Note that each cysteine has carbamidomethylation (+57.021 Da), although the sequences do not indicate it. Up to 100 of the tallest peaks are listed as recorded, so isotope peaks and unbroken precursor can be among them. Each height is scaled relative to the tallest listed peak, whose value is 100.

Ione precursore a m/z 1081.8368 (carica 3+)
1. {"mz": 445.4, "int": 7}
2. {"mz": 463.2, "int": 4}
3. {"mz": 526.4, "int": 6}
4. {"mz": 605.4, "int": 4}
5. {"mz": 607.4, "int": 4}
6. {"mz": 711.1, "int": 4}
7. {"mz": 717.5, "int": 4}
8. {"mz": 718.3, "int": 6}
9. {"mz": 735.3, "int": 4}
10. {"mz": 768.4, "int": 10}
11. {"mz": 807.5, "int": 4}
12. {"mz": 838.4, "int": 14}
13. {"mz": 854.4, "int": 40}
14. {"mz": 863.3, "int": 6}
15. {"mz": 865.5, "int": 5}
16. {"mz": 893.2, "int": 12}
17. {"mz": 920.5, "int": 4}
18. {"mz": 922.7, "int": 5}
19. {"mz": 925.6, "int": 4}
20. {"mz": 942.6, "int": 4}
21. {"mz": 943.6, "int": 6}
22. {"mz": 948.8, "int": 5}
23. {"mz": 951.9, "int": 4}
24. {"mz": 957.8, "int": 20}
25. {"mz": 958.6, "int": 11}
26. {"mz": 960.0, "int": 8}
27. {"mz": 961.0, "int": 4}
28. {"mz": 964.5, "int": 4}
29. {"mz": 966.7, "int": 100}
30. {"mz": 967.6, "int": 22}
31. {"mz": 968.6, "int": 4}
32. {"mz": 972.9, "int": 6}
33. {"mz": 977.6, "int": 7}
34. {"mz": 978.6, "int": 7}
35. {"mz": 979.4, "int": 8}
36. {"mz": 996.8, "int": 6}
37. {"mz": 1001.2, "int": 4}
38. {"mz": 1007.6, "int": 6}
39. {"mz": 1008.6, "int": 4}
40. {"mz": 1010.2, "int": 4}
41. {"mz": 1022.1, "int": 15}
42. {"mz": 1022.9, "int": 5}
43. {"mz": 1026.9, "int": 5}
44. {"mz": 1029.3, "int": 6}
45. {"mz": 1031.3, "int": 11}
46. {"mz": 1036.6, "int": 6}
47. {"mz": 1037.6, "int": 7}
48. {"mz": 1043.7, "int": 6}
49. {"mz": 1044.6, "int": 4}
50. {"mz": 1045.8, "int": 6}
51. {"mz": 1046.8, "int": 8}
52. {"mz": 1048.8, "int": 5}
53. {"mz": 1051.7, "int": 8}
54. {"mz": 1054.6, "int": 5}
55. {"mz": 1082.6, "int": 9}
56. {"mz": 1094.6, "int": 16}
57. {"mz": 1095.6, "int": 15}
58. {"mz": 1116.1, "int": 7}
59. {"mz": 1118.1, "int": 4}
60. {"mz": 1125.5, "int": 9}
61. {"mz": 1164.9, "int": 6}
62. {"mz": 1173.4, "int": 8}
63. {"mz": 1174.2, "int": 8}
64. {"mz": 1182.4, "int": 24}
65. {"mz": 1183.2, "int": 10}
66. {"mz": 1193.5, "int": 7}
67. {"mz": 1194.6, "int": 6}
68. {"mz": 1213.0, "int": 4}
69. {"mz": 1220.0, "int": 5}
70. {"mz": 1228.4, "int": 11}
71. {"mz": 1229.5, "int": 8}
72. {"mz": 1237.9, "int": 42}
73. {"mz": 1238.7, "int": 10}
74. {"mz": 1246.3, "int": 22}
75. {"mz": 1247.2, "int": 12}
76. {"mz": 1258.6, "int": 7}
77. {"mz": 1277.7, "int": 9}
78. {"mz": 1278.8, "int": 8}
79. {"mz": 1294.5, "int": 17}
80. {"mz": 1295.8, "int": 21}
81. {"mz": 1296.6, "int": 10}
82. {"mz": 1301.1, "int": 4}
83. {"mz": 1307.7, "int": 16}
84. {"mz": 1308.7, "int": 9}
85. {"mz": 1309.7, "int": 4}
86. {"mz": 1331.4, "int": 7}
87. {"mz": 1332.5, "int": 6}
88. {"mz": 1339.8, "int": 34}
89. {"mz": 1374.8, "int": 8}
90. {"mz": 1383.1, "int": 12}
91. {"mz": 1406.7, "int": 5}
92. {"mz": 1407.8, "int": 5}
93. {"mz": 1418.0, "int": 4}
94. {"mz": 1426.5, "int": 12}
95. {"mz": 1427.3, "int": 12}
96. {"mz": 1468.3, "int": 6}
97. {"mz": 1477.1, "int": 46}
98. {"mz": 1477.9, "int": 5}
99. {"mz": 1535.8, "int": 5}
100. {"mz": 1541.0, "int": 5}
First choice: QYTSSSVQNTSEPQGDKVNVSNSNSSGISNK
How sure: 0.99
Not ruled out: none close
Formula: C130H211N41O56
Theoretical neutral mass: 3242.4923 Da
Bonds covered: 15 of 30
Source protein: Bent, isoform F (bt, D1YSG0)
Neutral mass: 3242.489 Da
Order taken from the database: Q1-Y2, T10-S11, P13-Q14, G15-D16, S21-S25, S26-K31
Peak labels: y6 605.4, b7-H2O 735.3, y15(2+) 768.4, y17(2+) 854.4, y9 or y26(3+) 893.2, b18-H2O(2+) 960.0, y19(2+) 966.7, y20-H2O(2+) 1022.1, y20(2+) 1031.3, y11 1094.6, y22(2+) 1125.5, y23(2+) 1182.4, y12 1193.5, y12 isotope 1194.6, y24(2+) 1246.3, b12-H2O 1294.5, y25(2+) 1295.8, y13 1307.7, y13 isotope 1308.7, b27-H2O(2+) or y27(2+) 1383.1, y14 1406.7, y28(2+) 1426.5, y29(2+) 1477.1

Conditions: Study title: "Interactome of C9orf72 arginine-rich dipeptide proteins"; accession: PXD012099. The material is from Drosophila melanogaster. The sample: material: brain (adult neurons); genotype: elavGS-driven polyPR (90-100 repeats) with GSTAP tag; treatment: bait: polyPR; extract: tandem affinity purification (GSTAP). Proteins were proteolysed with trypsin. Spectra were acquired by CID fragmentation; the instrument was LTQ Orbitrap Velos. Fragment m/z values are accurate only to about 0.5.